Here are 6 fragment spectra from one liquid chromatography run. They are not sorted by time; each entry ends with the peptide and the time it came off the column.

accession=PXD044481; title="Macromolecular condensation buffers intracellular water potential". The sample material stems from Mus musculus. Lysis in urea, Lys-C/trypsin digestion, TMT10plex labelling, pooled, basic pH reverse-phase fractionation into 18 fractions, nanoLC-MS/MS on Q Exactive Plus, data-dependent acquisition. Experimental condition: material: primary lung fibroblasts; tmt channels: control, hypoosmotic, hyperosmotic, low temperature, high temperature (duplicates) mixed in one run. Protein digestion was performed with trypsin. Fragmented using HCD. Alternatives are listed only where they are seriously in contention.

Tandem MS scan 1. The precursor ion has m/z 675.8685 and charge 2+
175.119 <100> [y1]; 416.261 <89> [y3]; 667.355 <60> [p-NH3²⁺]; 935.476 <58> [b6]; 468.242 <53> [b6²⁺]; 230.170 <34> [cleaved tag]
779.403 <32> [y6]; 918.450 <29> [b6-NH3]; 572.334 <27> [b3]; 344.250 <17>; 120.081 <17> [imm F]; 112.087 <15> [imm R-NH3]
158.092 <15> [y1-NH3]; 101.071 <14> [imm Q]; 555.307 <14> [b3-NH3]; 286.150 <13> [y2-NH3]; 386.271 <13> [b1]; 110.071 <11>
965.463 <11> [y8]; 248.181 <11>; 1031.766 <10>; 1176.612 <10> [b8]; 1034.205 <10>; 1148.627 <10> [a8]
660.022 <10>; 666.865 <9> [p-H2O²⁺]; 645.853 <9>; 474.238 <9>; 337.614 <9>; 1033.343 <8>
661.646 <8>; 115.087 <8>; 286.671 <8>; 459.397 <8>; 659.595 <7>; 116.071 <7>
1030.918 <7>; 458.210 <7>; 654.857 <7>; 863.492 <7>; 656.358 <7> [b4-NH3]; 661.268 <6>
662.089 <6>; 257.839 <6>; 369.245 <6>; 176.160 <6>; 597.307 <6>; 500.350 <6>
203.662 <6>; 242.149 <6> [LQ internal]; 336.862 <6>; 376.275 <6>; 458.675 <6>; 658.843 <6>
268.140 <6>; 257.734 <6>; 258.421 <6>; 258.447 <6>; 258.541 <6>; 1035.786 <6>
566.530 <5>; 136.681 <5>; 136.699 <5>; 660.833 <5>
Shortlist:
  (+229.16)-RADTFDLQR - probable
Retention time: 61.1 min

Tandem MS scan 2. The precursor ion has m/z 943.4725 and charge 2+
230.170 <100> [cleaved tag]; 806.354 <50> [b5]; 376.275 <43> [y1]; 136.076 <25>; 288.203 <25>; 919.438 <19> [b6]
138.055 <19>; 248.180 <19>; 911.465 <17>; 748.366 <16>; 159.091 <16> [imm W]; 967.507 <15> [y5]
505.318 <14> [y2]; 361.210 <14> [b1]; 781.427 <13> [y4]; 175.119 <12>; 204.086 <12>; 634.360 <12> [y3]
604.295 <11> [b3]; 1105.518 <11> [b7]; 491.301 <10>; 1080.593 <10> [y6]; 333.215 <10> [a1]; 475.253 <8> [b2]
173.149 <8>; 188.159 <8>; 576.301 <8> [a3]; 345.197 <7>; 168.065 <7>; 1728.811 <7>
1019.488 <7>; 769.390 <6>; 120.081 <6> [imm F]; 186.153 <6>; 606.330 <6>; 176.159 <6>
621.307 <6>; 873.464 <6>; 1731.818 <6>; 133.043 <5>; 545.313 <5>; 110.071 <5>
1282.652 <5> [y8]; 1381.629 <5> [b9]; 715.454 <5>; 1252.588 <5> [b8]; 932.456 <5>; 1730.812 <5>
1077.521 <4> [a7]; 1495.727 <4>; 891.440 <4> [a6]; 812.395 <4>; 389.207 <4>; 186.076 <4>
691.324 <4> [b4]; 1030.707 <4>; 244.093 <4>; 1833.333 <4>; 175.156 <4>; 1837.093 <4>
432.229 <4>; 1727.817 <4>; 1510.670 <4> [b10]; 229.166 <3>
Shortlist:
  (+229.16)-MNESDIWFEEK(+229.16) - confident
Further peaks fit a co-eluting peptide: (+229.16)-FEDRIPTYEDQWSYYDDK(+229.16) (3+), giving 491.301: y2; 606.330: y3; 621.307: b3; 769.390: y4; 932.456: y5; 1019.488: y6; 1495.727: b10
Retention time: 127.2 min

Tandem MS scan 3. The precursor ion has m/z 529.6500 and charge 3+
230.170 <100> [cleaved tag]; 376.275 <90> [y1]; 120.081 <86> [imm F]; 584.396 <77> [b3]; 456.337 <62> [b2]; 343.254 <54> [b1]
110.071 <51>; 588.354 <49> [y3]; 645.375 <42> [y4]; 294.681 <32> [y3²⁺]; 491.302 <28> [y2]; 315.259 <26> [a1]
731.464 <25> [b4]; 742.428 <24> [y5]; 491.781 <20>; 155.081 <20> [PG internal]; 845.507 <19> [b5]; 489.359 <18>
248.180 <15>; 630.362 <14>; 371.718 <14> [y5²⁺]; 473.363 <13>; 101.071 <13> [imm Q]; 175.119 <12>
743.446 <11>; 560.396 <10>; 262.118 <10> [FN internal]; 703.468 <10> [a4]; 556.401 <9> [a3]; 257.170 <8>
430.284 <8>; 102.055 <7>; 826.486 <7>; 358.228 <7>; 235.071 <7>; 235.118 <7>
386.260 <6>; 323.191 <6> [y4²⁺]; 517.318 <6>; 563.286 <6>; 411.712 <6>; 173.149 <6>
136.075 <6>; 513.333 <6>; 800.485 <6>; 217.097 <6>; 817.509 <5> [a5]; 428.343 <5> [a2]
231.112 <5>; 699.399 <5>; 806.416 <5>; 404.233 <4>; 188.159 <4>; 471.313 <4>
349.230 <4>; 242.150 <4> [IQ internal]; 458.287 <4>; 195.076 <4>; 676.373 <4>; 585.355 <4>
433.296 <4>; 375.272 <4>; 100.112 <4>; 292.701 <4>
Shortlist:
  (+229.16)-IIQFNPGPDK(+229.16) - confident
Retention time: 112.8 min

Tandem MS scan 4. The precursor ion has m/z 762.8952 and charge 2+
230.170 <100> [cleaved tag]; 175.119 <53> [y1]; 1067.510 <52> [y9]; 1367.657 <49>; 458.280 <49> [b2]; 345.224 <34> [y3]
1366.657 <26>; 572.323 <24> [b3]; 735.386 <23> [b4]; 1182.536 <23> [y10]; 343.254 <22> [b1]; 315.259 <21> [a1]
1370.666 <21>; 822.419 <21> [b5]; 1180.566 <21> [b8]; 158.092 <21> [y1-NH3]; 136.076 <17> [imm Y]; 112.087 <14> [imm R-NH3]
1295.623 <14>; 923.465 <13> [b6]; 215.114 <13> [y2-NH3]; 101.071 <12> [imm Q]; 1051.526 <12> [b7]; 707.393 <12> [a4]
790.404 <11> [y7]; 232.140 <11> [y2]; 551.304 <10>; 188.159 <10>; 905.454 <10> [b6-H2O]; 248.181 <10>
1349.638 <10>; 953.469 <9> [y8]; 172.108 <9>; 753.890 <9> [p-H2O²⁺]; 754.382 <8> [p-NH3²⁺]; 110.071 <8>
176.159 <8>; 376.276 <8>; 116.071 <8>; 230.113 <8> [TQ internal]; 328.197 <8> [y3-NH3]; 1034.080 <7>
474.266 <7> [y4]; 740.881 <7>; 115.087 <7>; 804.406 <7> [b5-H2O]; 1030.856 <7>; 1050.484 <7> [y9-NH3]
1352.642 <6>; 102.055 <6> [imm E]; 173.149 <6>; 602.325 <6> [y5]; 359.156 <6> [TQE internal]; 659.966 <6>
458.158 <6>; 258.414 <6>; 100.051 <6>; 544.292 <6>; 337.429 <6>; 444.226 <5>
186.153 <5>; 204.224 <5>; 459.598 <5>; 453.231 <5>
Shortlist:
  (+229.16)-LDNYSTQELGR - confident
Retention time: 77.0 min

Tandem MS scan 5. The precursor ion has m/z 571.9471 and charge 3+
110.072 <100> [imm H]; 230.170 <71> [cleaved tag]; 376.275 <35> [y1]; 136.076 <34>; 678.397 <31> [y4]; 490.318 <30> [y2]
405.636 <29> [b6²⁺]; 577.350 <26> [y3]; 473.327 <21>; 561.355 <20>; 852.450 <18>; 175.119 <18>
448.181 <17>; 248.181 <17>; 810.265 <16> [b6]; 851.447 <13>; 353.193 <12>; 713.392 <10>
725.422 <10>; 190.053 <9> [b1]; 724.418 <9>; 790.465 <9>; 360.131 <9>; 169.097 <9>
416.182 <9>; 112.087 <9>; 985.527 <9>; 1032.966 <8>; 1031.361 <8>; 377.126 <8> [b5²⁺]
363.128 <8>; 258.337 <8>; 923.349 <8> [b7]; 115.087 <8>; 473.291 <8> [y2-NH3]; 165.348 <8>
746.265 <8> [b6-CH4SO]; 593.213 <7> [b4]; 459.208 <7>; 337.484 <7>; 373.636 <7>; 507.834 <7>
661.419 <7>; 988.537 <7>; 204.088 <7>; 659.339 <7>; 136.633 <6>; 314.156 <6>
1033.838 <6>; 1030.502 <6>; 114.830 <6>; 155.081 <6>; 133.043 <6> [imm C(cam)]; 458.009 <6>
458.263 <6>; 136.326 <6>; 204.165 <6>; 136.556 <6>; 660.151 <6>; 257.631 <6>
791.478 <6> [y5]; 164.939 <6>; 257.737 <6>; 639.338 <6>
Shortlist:
  (+42.01)-M(+15.99)EHHC(+57.02)GLITSNK(+229.16) - confident
Retention time: 55.3 min

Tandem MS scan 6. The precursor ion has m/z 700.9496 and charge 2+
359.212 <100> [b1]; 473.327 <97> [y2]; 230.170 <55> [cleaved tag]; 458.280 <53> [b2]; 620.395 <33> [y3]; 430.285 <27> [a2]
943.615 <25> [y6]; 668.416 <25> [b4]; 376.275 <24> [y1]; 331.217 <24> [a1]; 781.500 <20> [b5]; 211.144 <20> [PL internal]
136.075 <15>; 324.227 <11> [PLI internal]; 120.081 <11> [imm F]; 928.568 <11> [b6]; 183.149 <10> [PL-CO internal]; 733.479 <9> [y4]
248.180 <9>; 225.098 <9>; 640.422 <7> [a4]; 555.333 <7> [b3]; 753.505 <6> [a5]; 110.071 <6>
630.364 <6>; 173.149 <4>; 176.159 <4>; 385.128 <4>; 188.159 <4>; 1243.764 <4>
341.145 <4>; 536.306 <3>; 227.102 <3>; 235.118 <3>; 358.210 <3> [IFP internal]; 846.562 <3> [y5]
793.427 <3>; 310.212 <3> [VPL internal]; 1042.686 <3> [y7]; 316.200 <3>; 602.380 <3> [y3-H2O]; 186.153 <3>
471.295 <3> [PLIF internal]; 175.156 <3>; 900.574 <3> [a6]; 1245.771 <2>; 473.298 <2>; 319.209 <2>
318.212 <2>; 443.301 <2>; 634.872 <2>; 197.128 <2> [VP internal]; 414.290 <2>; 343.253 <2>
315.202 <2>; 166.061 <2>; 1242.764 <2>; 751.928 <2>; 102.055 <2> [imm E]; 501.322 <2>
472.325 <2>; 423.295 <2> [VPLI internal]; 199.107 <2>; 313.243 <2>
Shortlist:
  (+229.16)-EVPLIFPK(+229.16) - confident
Retention time: 138.8 min